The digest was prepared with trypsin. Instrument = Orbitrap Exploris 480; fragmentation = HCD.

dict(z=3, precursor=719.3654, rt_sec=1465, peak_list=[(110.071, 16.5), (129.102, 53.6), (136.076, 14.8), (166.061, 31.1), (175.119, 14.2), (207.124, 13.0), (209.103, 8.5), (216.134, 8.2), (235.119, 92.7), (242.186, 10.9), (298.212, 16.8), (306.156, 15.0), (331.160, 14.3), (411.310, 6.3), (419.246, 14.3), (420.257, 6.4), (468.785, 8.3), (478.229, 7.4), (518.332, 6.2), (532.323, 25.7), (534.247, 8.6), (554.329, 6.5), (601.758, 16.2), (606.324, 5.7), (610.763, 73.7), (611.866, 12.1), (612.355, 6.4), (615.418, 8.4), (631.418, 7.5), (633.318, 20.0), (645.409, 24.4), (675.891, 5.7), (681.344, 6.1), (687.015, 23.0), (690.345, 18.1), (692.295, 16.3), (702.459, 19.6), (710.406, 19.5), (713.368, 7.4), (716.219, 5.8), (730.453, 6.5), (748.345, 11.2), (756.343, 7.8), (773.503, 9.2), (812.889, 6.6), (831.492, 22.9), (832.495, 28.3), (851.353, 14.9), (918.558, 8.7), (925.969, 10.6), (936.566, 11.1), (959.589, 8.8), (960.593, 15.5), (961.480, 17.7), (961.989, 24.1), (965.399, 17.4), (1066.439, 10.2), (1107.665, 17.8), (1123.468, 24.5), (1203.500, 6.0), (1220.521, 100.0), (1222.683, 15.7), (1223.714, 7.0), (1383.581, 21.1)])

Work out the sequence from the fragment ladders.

The precursor ion at m/z 719.3654 carries charge 3+, so its neutral mass is 2155.074 Da.

Stepping through the y ions from the C-terminus, beginning from water plus a proton (19.018):
y1 175.119: +156.101 = R
y? 534.247: +359.128 = a gap (residues unknown)
y? 633.318: +99.071 = V
y? 748.345: +115.027 = D
y? 851.353: +103.008 = C
y? 965.399: +114.046 = N
y? 1066.439: +101.040 = T
y? 1123.468: +57.029 = G
y? 1220.521: +97.053 = P
y? 1383.581: +163.060 = Y
Step from the final y ion to the whole peptide (MH+): 772.50 = a gap (residues unknown)

b series, read from the N-terminus, starting from a proton (1.007):
b2 235.119: +234.112 = tentatively A + Y, or F + S, or H + P, order unknown
b3 306.156: +71.037 = A
b5 532.323: +226.167 = perhaps L/I + L/I
b6 645.409: +113.086 = L/I
b7 773.503: +128.094 = K
b8 936.566: +163.063 = Y

These steps get as far as <gap 234.112>A<gap 226.167>LKYPGTNCDV<gap 359.128>R, leaving the gaps open. Each L may be isoleucine.

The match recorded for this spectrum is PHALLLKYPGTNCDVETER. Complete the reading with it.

234.112 = PH (calculated 234.112)
226.167 = LL (calculated 226.168)
359.128 = ETE (calculated 359.133)
Whole peptide: calculated 2155.073 Da, measured 2155.074.

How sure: 99%
Ion assignments:
mz,ion
175.119,y1+
534.247,y4+
633.318,y5+
748.345,y6+
851.353,y7+
965.399,y8+
1066.439,y9+
1123.468,y10+
1220.521,y11+
610.763,y11++
1383.581,y12+
692.295,y12++
756.343,y13++
812.889,y14++
925.969,y16++
961.480,y17++
687.015,y18+++
235.119,b2+
306.156,b3+
532.323,b5+
645.409,b6+
773.503,b7+
936.566,b8+
468.785,b8++
1203.500,y11-NH3+
601.758,y11-H2O++
918.558,b8-H2O+
207.124,a2+
713.368,prec-H2O+++
209.103,internal-HA
242.186,internal-LK
298.212,internal-ALL
518.332,internal-LLKY
110.071,imm. H
136.076,imm. Y
961.989,y17++ 13C
Another precursor seems to contribute: SKDFKTDILTIR (2+), giving b2+ 216.134, b3+ 331.160, b4+ 478.229, b5+ 606.324, y5+ 615.418, y7+ 831.492, y8+ 959.589